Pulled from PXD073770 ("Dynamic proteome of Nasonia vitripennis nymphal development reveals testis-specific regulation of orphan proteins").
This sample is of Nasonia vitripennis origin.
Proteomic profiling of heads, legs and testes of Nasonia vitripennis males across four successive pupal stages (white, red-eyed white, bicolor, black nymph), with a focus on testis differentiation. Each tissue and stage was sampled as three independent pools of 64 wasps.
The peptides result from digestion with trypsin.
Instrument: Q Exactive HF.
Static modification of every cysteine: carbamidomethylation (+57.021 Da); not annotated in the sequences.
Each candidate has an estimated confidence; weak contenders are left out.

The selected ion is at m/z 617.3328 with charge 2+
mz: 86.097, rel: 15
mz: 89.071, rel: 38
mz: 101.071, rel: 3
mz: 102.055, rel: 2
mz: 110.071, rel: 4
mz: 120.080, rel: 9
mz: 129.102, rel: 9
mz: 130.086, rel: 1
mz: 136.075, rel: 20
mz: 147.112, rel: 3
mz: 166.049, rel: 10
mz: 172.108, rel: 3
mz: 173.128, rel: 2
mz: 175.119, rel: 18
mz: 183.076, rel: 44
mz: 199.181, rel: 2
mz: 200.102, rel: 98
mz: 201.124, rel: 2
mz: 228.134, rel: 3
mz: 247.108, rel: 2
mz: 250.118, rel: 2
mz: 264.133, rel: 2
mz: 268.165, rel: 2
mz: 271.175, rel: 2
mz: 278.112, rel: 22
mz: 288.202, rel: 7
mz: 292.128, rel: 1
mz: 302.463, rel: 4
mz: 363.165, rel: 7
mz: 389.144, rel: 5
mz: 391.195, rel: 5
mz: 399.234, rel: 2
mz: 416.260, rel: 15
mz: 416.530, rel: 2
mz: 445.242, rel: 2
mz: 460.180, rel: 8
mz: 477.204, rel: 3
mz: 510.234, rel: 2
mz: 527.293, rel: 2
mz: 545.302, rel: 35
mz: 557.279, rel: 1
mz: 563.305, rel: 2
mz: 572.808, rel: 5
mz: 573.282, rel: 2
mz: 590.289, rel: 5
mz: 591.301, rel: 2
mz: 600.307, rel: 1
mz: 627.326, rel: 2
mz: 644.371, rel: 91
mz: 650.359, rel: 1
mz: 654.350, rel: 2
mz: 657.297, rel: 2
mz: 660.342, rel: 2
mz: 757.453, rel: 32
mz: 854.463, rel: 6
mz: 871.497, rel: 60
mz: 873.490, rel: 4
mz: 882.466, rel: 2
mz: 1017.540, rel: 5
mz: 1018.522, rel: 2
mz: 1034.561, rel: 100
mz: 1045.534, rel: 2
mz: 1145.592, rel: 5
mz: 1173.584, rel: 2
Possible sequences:
1. AQYNIVEQIR - confident
Modifications: none; Formula: C54H88N16O17; Precursor mass error: -0.2 ppm; Backbone bonds with an ion: 8 of 9; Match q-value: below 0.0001; Protein's organism: Nasonia vitripennis; Neutral mass: 1232.651 Da
Fragment annotation:
mz: 86.097, rel: 15, assignment: immonium L/I
mz: 89.071, rel: 38, assignment: n/a
mz: 101.071, rel: 3, assignment: immonium Q
mz: 102.055, rel: 2, assignment: immonium E
mz: 110.071, rel: 4, assignment: n/a
mz: 120.080, rel: 9, assignment: n/a
mz: 129.102, rel: 9, assignment: n/a
mz: 130.086, rel: 1, assignment: n/a
mz: 136.075, rel: 20, assignment: immonium Y
mz: 147.112, rel: 3, assignment: n/a
mz: 166.049, rel: 10, assignment: n/a
mz: 172.108, rel: 3, assignment: a(2)
mz: 173.128, rel: 2, assignment: n/a
mz: 175.119, rel: 18, assignment: y(1)
mz: 183.076, rel: 44, assignment: b(2)-NH3
mz: 199.181, rel: 2, assignment: n/a
mz: 200.102, rel: 98, assignment: b(2)
mz: 201.124, rel: 2, assignment: n/a
mz: 228.134, rel: 3, assignment: int NI
mz: 247.108, rel: 2, assignment: n/a
mz: 250.118, rel: 2, assignment: int YN-CO
mz: 264.133, rel: 2, assignment: int QY-CO
mz: 268.165, rel: 2, assignment: n/a
mz: 271.175, rel: 2, assignment: y(2)-NH3
mz: 278.112, rel: 22, assignment: int YN
mz: 288.202, rel: 7, assignment: y(2)
mz: 292.128, rel: 1, assignment: int QY
mz: 302.463, rel: 4, assignment: n/a
mz: 363.165, rel: 7, assignment: b(3)
mz: 389.144, rel: 5, assignment: n/a
mz: 391.195, rel: 5, assignment: int YNI
mz: 399.234, rel: 2, assignment: y(3)-NH3
mz: 416.260, rel: 15, assignment: y(3)
mz: 416.530, rel: 2, assignment: n/a
mz: 445.242, rel: 2, assignment: n/a
mz: 460.180, rel: 8, assignment: b(4)-NH3
mz: 477.204, rel: 3, assignment: b(4)
mz: 510.234, rel: 2, assignment: n/a
mz: 527.293, rel: 2, assignment: y(4)-H2O
mz: 545.302, rel: 35, assignment: y(4)
mz: 557.279, rel: 1, assignment: n/a
mz: 563.305, rel: 2, assignment: n/a
mz: 572.808, rel: 5, assignment: y(9)-H2O^2
mz: 573.282, rel: 2, assignment: n/a
mz: 590.289, rel: 5, assignment: b(5)
mz: 591.301, rel: 2, assignment: n/a
mz: 600.307, rel: 1, assignment: n/a
mz: 627.326, rel: 2, assignment: n/a
mz: 644.371, rel: 91, assignment: y(5)
mz: 650.359, rel: 1, assignment: n/a
mz: 654.350, rel: 2, assignment: n/a
mz: 657.297, rel: 2, assignment: n/a
mz: 660.342, rel: 2, assignment: n/a
mz: 757.453, rel: 32, assignment: y(6)
mz: 854.463, rel: 6, assignment: y(7)-NH3
mz: 871.497, rel: 60, assignment: y(7)
mz: 873.490, rel: 4, assignment: n/a
mz: 882.466, rel: 2, assignment: n/a
mz: 1017.540, rel: 5, assignment: y(8)-NH3
mz: 1018.522, rel: 2, assignment: n/a
mz: 1034.561, rel: 100, assignment: y(8)
mz: 1045.534, rel: 2, assignment: n/a
mz: 1145.592, rel: 5, assignment: y(9)-NH3
mz: 1173.584, rel: 2, assignment: n/a